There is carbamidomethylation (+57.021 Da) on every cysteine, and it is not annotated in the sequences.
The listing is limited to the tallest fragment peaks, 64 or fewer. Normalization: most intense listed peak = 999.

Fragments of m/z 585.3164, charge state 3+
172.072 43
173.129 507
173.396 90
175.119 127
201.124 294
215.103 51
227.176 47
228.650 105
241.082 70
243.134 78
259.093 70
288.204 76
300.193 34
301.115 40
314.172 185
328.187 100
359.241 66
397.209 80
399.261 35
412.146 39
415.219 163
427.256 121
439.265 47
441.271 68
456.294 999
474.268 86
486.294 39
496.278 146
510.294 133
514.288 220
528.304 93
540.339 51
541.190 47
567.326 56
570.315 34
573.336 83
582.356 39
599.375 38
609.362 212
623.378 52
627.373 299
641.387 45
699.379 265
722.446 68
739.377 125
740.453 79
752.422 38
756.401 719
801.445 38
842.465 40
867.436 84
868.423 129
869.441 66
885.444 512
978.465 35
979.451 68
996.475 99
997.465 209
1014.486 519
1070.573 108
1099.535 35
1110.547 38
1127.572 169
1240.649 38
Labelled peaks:
  175.119 y1 +R
  288.204 y2 +L
  359.241 y3 +A
  456.294 y4 +P
  228.650 y4++
  699.379 y6 +NE
  756.401 y7 +G
  885.444 y8 +E
  1014.486 y9 +E
  1127.572 y10 +I
  1240.649 y11 +L
  201.124 b2 +TV
  300.193 b3 +V
  415.219 b4 +D
  514.288 b5 +V
  627.373 b6 +L
  740.453 b7 +I
  439.265 y4-NH3
  567.326 y5-H2O
  739.377 y7-NH3
  867.436 y8-H2O
  868.423 y8-NH3
  996.475 y9-H2O
  997.465 y9-NH3
  1110.547 y10-NH3
  397.209 b4-H2O
  496.278 b5-H2O
  609.362 b6-H2O
  722.446 b7-H2O
  173.129 a2
  486.294 a5
  599.375 a6
  172.072 internal GN
  215.103 internal VD
  227.176 internal LI
  241.082 internal EE-H2O
  243.134 internal IE
  259.093 internal EE
  301.115 internal EGN
  314.172 internal VVD
  328.187 internal DVL
  427.256 internal VDVL
  441.271 internal DVLI
Match: TVVDVLIEEGNEPALR
Estimated confidence: 99%
Other possibilities: -
Modifications: none
Formula: C76H128N20O27
Theoretical neutral mass: 1752.9258 Da
Precursor mass error: +0.9 ppm
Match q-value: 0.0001
From protein: Thioredoxin (trxA1, A0A0D8FWZ9)
Residues: 111-126
Protein's organism: Ferrimicrobium acidiphilum
Precursor neutral mass: 1752.927 Da

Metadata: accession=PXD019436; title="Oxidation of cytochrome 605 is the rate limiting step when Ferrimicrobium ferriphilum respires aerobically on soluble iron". The sample comes from Ferrimicrobium acidiphilum DSM 19497. Conditions of this sample: run type: fraction series; strain: DSM 19497; material: cells; fraction: basic reverse phase fraction 06. The peptides come from proteins digested with trypsin. Precursors were fragmented using HCD; instrument: Orbitrap Fusion.